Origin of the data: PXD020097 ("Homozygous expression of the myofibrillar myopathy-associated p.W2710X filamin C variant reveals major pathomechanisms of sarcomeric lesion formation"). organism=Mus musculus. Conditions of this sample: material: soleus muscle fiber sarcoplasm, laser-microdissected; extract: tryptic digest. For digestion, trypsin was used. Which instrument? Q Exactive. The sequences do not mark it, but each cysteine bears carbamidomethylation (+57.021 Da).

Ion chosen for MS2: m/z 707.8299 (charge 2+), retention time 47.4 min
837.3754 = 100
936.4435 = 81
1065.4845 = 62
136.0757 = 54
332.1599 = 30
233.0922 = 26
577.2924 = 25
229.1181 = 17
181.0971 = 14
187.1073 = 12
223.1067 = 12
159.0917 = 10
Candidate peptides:
1. YSVEVMETETAR	90%
Chemical formula: C59H95N15O23S; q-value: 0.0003; Protein match: Titin (Ttn, A2ASS6); Position in protein: 13903-13914; Cleavage: one end was not made by the enzyme
Fragment annotation: 577.2924 y5+, 837.3754 y7+, 936.4435 y8+, 1065.4845 y9+, 233.0922 b2-H2O+, 332.1599 b3-H2O+, 223.1067 a2+, 187.1073 int SV, 229.1181 int VE, 136.0757 imm Y